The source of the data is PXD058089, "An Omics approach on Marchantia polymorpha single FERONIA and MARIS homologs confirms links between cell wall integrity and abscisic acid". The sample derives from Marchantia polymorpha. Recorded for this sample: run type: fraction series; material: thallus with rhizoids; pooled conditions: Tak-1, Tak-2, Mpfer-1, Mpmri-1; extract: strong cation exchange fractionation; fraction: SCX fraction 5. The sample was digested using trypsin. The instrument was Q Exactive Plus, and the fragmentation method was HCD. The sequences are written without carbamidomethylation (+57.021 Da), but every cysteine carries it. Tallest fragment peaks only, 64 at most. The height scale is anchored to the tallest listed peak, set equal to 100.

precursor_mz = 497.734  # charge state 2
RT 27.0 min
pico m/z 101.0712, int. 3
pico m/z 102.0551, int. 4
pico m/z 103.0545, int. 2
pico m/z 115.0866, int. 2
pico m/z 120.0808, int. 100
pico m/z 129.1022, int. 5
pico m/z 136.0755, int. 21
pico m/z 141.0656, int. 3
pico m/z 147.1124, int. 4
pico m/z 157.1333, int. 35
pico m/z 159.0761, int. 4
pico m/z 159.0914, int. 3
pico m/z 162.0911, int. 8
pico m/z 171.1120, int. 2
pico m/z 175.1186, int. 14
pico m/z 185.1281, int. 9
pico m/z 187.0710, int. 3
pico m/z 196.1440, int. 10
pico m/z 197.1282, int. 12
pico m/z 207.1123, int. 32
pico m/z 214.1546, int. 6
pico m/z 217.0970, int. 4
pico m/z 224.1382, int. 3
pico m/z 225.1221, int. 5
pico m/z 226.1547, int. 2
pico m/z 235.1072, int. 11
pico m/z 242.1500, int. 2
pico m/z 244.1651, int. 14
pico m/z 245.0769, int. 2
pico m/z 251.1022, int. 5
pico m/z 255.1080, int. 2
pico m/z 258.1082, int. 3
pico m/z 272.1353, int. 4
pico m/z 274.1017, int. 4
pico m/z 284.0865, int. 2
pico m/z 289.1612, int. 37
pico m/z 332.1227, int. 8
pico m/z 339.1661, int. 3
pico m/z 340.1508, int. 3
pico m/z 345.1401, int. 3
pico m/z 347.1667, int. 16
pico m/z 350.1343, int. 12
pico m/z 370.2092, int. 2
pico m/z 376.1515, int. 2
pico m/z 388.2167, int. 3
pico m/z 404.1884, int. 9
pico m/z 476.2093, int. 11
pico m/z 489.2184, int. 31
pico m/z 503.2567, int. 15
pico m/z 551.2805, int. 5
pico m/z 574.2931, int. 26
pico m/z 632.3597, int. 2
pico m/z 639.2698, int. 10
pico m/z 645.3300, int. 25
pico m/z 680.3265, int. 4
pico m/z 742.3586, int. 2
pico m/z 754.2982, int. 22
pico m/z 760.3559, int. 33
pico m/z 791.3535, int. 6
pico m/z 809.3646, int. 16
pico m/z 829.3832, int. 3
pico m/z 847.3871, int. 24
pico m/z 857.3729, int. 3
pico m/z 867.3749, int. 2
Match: FSDAAVDNR
Probability: 0.99
Share of listed intensity explained: 60%
Source protein: BZIP domain-containing protein (AXG93_4225s1180, A0A176WTG9)
Peak assignments: imm. F (120.0808), internal DA-CO (159.0761), internal AV (171.1120), y1 (175.1186), internal DA (187.0710), a2 (207.1123), b2-H2O (217.0970), b2 (235.1072), internal AAV (242.1500), internal DAA (258.1082), y2-NH3 (272.1353), internal SDA (274.1017), y2 (289.1612), b3-H2O (332.1227), internal SDAA (345.1401), b3 (350.1343), y3 (404.1884), p-NH3^2 (489.2184), y4 (503.2567), y5 (574.2931), y6 (645.3300), y7 (760.3559), y8-H2O (829.3832), y8 (847.3871)
Another precursor seems to contribute: AIEEYGSPK/2 at m/z 497.25, with y1 (147.1124), b2 (185.1281), y2 (244.1651), y4 (388.2167), y5 (551.2805), y6 (680.3265), y7 (809.3646)